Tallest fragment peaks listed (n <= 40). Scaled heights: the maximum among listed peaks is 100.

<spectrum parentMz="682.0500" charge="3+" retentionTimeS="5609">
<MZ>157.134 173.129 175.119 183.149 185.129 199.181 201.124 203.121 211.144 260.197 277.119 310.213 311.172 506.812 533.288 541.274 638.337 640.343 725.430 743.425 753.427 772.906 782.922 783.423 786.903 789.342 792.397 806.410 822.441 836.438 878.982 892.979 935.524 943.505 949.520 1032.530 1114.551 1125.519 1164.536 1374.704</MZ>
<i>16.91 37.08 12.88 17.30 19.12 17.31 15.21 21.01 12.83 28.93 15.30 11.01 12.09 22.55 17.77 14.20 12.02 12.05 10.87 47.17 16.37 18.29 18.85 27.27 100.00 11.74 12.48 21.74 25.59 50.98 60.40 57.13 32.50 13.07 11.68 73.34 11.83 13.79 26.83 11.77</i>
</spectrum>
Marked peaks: 260.20 y2, 506.81 y9^2, 638.34 b10^2, 786.90 b13^2, 836.44 b14^2, 892.98 b15^2, 935.52 y16-18^2, 949.52 b16^2, 1032.53 b8
Peptide call: RFINIC[+57.0215]IDSRPAEVLLK
Probability correct: 0.90
Elemental formula: C91H154N26O25S | Theoretical neutral mass: 2043.1299 Da | Bond coverage: 6 of 16 | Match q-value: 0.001 | Protein: Peptidase C26 (HMPREF0397_0372, D5RAY7) | Position in protein: 239-255 | Taxon: Fusobacterium nucleatum | Order taken from the database: R1-D8, S9-R10, P11-E13

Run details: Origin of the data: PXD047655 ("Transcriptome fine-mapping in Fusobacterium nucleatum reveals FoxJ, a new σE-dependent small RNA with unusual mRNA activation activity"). Sample: Fusobacterium nucleatum subsp. nucleatum ATCC 23726. Experimental condition: strain: ATCC 23726; material: cells; genome: NZ_CP028109.1. Enzymatic digestion was performed using trypsin. Instrument = Orbitrap Fusion; fragmentation = HCD.